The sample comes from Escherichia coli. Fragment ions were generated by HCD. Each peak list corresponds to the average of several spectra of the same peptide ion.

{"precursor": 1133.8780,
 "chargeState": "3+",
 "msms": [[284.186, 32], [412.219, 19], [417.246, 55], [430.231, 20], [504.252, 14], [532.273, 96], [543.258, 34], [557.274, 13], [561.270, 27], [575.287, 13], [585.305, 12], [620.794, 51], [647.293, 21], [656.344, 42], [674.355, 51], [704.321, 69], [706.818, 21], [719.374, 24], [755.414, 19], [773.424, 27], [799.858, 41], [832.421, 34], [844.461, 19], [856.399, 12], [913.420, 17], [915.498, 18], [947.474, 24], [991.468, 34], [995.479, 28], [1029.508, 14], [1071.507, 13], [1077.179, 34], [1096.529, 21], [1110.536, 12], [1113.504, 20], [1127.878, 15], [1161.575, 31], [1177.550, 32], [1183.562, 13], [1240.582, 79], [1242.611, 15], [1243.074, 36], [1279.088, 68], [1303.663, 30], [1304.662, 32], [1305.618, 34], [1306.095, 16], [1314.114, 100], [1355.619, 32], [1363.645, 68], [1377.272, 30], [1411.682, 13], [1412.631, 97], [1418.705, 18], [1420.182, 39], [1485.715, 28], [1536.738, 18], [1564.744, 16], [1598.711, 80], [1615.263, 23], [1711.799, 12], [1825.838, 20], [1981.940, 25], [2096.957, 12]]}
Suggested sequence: AVTGTMLVAAMKEDGVNIWGDGSTYKGN[Deamidated]DIER, probability 99%
Modifications: deamidation on N28; Chemical formula: C145H231N39O51S2; Calculated monoisotopic mass: 3398.6123 Da; Matched intensity: 77%; Bonds covered: 25 of 31; Species: Escherichia coli
Peak identities: 417.246 is y3, 532.273 is y4, 704.321 is y6, 832.421 is y7, 995.479 is y8, 1096.529 is y9, 1183.562 is y10, 1240.582 is y11, 620.794 is y11++, 1355.619 is y12, 1412.631 is y13, 706.818 is y13++, 1598.711 is y14, 799.858 is y14++, 1711.799 is y15, 856.399 is y15++, 1825.838 is y16, 913.420 is y16++, 1981.940 is y18, 991.468 is y18++, 2096.957 is y19, 1113.504 is y20++, 1177.550 is y21++, 1243.074 is y22++, 1314.114 is y24++, 1363.645 is y25++, 1420.182 is y26++, 1485.715 is y27++, 1564.744 is y29++, 1615.263 is y30++, 1077.179 is y30+++, 430.231 is b5, 561.270 is b6, 674.355 is b7, 773.424 is b8, 844.461 is b9, 915.498 is b10, 1418.705 is b14, 1411.682 is y26-NH3++, 412.219 is b5-H2O, 543.258 is b6-H2O, 656.344 is b7-H2O, 755.414 is b8-H2O, 1127.878 is precursor-H2O+++